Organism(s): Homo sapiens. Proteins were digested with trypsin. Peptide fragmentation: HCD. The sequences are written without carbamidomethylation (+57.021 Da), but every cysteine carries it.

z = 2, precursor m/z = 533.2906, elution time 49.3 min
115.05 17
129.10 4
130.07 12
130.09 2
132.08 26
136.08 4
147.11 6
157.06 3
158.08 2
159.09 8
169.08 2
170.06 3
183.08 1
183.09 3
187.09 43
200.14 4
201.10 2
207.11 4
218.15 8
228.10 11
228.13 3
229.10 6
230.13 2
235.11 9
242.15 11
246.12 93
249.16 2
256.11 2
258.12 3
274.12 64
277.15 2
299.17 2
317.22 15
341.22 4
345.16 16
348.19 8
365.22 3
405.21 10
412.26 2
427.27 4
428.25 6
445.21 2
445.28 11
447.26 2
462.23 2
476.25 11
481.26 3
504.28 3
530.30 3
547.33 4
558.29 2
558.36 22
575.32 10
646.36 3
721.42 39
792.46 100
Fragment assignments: 147.11 = y1 +K | 218.15 = y2 +A | 317.22 = y3 +V | 445.28 = y4 +Q | 558.36 = y5 +L | 721.42 = y6 +Y | 792.46 = y7 +A | 274.12 = b2 +SW | 345.16 = b3 +A | 129.10 = y1-H2O | 130.09 = y1-NH3 | 200.14 = y2-H2O | 427.27 = y4-H2O | 428.25 = y4-NH3 | 481.26 = y8-NH3++ | 256.11 = b2-H2O | 246.12 = a2 | 207.11 = int AY-CO | 230.13 = int WA-CO | 235.11 = int AY | 242.15 = int LQ | 249.16 = int YL-CO | 258.12 = int WA | 277.15 = int YL | 299.17 = int QVA | 341.22 = int LQV | 348.19 = int AYL | 405.21 = int YLQ | 412.26 = int LQVA | 476.25 = int AYLQ | 504.28 = int YLQV | 136.08 = Imm-Y | 159.09 = Imm-W
Suggested sequence: SWAYLQVAK (99%)
Modifications: none
Molecular formula: C51H76N12O13
Precursor mass error: +1.1 ppm
Matched intensity: 75%
Bond coverage: 7 of 8
From protein: Tumor necrosis factor ligand superfamily member 8 (TNFSF8, P32971)
Residues: 98-106
Protein's organism: Homo sapiens
Observed mass: 1064.567 Da
Residues the ladder does not order: S1-W2